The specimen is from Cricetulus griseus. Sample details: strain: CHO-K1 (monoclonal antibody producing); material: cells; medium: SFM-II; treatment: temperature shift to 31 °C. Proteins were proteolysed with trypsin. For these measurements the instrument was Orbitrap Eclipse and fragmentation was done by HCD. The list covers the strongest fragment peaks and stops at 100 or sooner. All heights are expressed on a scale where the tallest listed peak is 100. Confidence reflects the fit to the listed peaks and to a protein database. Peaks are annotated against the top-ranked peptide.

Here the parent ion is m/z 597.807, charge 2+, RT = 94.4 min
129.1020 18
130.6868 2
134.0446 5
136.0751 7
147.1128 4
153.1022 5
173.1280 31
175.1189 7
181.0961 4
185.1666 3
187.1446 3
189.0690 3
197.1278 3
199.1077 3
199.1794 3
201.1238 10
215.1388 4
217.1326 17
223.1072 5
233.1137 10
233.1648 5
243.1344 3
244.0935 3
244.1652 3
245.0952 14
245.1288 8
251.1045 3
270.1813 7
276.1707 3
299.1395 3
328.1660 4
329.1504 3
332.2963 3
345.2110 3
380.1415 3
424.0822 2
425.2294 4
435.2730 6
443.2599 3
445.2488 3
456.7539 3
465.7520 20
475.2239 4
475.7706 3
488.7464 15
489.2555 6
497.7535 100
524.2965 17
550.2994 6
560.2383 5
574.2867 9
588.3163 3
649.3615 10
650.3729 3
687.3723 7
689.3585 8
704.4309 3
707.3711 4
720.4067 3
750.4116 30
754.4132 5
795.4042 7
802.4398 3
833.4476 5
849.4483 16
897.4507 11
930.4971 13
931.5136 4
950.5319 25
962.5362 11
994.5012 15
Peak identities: 175.12 -> y1, 435.27 -> y3, 550.30 -> y4, 649.36 -> y5, 750.41 -> y6, 897.45 -> y7, 994.50 -> y8, 497.75 -> y8++, 201.12 -> b2, 833.45 -> y7-CH4SO, 465.75 -> y8-CH4SO++, 488.75 -> y8-H2O++, 173.13 -> a2, 270.18 -> a3, 245.10 -> internal-PM[+15.9949], 560.24 -> internal-PM[+15.9949]TVD
Peptide matches:
1. SIPM[+15.9949]TVDFIR: 0.90
PTMs: oxidation on M4
Chemical formula: C53H87N13O16S
Monoisotopic mass: 1193.6114 Da
Share of listed intensity explained: 48%
Bond coverage: 7 of 9
Protein's organism: Cricetulus griseus
Residues whose order the peaks leave open: S1-I2, F8-I9